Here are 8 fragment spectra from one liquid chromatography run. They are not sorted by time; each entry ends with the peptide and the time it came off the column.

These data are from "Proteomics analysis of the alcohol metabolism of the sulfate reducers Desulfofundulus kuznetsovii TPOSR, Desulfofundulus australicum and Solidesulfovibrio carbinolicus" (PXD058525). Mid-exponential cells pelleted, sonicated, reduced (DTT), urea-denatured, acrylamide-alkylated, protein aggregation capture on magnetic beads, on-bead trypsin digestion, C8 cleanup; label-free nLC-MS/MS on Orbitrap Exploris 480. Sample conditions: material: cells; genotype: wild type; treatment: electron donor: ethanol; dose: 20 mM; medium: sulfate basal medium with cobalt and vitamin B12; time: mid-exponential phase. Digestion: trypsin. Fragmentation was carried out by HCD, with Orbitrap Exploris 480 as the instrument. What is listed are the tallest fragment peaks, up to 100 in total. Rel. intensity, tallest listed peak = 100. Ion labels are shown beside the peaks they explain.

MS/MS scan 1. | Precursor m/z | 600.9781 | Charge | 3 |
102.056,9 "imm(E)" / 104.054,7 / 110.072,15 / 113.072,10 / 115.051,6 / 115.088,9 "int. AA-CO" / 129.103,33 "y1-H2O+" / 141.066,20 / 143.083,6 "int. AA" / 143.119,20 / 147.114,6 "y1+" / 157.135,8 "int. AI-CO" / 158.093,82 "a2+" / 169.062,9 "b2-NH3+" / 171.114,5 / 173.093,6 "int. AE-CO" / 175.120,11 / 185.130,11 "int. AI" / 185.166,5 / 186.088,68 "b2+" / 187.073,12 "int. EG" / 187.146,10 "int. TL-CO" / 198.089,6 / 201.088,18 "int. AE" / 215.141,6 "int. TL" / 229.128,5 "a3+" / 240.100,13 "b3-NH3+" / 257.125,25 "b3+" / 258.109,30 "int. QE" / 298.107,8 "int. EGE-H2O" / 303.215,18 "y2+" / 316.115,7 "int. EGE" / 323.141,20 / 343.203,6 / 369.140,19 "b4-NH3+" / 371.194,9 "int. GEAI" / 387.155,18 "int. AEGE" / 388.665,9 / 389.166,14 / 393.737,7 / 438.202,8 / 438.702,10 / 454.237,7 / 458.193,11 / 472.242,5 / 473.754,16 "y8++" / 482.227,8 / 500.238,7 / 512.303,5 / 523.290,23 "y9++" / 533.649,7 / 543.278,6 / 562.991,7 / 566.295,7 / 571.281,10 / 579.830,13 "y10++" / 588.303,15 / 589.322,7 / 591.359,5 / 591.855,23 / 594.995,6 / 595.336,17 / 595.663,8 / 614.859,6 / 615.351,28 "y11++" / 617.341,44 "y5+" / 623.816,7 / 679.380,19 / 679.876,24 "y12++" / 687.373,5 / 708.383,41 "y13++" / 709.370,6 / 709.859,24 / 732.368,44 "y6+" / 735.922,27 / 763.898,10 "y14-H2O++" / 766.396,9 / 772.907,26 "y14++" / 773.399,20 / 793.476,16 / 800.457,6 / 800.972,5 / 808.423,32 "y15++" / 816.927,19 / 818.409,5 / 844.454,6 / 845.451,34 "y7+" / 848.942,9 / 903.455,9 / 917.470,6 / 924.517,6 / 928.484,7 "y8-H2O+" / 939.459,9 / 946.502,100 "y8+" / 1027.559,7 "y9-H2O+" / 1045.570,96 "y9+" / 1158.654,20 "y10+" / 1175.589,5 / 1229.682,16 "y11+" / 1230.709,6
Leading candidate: NAAEGEAIVTLDGQERK
Match confidence: 0.99
Retention time: 19.6 min

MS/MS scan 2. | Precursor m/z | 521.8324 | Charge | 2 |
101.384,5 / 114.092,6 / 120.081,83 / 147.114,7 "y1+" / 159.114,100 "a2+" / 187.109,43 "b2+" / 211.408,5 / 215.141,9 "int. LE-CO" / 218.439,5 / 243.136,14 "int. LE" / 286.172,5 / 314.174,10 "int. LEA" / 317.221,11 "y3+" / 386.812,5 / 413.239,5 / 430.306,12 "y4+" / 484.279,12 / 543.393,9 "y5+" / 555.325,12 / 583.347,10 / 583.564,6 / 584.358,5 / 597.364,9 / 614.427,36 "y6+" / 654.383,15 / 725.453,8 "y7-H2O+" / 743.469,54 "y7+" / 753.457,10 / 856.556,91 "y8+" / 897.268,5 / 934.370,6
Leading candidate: SVLEALLGIK
Match confidence: 0.99
Retention time: 43.0 min

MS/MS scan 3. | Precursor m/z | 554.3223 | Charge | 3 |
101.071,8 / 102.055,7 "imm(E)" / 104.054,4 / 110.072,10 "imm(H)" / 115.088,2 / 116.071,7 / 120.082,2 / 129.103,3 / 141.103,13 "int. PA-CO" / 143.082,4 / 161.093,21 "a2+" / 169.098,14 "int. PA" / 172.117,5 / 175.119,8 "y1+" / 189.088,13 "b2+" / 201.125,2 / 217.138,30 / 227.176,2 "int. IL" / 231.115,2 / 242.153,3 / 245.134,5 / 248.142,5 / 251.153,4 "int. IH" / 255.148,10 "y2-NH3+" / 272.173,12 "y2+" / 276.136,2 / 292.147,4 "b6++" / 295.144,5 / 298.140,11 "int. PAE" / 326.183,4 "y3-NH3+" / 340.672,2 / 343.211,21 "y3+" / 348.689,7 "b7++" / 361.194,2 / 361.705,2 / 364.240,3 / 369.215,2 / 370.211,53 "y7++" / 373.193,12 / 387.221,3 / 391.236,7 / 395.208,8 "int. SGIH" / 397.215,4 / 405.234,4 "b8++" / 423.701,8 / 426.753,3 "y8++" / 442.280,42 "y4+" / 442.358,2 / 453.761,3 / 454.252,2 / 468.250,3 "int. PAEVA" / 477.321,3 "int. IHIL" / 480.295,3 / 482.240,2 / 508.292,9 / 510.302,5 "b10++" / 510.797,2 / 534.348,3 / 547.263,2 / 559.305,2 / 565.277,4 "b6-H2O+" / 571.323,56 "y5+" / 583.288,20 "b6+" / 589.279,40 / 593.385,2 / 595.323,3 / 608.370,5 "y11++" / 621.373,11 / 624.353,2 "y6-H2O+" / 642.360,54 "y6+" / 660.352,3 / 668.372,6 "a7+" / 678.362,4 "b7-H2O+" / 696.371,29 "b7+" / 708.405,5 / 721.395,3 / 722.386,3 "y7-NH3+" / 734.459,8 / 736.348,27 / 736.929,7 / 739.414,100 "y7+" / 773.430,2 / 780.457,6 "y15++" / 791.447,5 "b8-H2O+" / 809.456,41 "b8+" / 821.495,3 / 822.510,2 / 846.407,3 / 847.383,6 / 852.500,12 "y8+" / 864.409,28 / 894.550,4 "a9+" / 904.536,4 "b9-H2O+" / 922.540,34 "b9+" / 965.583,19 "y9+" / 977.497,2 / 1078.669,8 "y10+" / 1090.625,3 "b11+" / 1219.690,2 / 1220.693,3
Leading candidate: TSSGIHILLPAEVAPR
Match confidence: 0.99
Apparently also in the isolation window: MIQFPMADR, 2+, precursor 554.77. Ions: b2+ (245.134) | b3+ (373.193) | y5+ (589.279) | y6+ (736.348) | y7+ (864.409) | y8+ (977.497)
Retention time: 28.1 min

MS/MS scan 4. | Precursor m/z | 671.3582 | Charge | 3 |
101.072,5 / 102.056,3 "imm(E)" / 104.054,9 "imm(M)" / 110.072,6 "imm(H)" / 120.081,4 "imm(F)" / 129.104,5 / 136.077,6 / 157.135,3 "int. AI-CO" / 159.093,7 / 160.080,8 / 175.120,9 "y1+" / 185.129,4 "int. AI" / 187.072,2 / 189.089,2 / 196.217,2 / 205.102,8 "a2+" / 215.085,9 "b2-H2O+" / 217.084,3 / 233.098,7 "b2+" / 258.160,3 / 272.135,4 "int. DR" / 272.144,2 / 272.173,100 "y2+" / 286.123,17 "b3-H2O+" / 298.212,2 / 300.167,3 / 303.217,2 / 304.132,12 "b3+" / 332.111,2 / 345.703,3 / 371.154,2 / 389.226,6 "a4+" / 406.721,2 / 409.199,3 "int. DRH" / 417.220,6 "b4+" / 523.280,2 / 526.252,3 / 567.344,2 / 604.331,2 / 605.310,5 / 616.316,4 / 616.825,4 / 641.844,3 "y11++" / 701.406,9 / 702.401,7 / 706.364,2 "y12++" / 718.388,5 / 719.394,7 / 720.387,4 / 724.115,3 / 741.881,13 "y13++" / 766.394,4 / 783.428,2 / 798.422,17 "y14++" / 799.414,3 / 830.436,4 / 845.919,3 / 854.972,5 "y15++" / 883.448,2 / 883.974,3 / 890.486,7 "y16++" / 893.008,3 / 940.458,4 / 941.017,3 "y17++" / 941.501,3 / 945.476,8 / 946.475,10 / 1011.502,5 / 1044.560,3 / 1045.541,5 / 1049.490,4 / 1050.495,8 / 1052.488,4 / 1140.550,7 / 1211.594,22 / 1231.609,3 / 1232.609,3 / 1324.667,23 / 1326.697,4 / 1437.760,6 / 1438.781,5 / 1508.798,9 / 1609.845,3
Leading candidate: MTAIIAEAGFLVDRHDPR
Match confidence: 0.99
Retention time: 31.1 min

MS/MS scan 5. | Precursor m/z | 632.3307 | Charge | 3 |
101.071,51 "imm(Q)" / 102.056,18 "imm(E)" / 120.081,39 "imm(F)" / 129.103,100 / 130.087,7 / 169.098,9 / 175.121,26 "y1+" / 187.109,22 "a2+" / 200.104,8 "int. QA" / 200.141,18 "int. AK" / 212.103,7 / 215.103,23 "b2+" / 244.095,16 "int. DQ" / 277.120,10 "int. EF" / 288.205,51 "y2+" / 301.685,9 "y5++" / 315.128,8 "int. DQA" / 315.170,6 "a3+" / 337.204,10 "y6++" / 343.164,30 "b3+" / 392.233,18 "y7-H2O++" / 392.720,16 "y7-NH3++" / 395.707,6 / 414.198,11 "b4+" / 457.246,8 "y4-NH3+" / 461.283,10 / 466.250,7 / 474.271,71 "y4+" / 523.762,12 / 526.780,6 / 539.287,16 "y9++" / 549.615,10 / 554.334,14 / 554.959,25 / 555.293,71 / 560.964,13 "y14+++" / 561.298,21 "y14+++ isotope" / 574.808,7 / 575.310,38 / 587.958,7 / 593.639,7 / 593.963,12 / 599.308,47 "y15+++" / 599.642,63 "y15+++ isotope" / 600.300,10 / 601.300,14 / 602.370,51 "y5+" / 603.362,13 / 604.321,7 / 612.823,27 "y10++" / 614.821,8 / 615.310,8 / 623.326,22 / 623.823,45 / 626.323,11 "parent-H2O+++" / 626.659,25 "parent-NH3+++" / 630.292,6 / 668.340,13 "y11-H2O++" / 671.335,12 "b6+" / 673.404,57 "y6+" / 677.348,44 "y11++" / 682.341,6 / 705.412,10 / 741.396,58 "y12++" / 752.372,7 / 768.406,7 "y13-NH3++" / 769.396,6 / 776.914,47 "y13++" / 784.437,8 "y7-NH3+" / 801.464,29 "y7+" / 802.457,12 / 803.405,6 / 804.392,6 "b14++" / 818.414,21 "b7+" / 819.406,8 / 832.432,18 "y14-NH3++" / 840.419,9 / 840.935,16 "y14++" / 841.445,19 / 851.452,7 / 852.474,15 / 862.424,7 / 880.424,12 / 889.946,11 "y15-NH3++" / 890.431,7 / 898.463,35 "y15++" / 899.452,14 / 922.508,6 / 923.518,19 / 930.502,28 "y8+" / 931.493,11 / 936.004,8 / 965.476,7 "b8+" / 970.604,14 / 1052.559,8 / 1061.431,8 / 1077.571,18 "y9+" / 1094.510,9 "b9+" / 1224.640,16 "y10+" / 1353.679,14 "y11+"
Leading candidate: VDQAKEFFEQAKGELR
Match confidence: 0.99
Retention time: 25.7 min

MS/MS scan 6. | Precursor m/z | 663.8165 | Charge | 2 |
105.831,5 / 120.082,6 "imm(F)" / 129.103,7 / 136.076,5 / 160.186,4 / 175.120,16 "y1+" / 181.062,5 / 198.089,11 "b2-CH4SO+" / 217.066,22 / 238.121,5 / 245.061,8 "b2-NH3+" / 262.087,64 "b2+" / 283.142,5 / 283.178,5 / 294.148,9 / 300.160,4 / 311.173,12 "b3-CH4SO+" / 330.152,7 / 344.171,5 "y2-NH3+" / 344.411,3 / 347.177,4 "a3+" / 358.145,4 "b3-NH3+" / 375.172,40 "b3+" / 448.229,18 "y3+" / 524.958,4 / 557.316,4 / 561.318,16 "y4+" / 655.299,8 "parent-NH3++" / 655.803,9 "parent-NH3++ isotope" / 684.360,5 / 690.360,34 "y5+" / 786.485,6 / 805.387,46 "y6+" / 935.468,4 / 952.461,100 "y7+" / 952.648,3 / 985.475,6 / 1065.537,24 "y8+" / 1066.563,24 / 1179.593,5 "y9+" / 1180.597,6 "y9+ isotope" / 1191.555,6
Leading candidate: M[Oxidation]NIFDELSWR
Match confidence: 0.99
Retention time: 38.7 min

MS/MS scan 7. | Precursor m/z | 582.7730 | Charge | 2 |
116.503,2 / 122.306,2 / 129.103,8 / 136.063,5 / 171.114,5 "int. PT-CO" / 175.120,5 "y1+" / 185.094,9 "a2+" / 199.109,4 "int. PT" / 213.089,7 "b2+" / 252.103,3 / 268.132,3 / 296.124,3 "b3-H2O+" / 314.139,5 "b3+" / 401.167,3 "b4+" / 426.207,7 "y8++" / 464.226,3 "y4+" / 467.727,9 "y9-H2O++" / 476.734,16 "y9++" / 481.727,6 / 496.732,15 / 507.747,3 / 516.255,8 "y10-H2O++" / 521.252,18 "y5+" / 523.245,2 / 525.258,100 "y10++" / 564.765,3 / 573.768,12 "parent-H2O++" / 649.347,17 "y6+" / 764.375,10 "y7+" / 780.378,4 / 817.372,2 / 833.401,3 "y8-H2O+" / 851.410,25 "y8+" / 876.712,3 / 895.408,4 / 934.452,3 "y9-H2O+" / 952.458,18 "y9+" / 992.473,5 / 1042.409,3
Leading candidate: DPTSDKGGTMR
Match confidence: 0.99
Retention time: 6.0 min

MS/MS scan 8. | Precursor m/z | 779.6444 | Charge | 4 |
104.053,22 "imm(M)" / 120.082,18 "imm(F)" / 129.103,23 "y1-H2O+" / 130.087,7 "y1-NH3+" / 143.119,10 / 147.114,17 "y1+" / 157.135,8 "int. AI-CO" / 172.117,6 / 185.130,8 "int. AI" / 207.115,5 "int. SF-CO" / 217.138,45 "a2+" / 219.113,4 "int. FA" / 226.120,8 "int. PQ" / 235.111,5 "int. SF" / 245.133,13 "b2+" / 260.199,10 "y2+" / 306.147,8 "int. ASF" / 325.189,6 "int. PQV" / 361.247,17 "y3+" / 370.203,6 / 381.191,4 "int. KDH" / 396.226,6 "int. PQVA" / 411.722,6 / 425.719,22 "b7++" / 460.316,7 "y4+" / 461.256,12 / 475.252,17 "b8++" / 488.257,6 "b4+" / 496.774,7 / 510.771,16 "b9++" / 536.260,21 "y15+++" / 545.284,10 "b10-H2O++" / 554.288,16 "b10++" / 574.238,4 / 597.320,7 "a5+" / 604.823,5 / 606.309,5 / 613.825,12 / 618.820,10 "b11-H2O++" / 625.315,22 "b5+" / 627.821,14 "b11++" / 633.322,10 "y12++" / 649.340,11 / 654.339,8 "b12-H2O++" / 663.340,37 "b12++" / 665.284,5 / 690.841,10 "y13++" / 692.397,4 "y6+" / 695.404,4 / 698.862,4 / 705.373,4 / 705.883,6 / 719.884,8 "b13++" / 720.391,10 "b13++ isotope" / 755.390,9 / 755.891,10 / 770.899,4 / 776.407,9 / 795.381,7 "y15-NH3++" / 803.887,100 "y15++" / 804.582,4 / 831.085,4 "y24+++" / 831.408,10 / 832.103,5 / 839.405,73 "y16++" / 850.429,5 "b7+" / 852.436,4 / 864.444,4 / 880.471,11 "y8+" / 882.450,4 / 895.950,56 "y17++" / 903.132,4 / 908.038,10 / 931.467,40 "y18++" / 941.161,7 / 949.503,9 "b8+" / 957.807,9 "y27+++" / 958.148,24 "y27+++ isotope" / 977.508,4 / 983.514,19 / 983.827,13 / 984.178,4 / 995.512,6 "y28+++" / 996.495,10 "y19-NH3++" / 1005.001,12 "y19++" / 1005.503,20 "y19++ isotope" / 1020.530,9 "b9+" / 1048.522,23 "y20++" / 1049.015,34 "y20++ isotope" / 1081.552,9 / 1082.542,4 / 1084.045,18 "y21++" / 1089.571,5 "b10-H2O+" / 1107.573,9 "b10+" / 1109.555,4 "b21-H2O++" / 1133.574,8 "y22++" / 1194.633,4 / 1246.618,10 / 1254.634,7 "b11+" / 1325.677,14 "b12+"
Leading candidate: MLKDHPQVASFAIAPEDRGGDGMTMVTLK
Match confidence: 0.99
Retention time: 27.2 min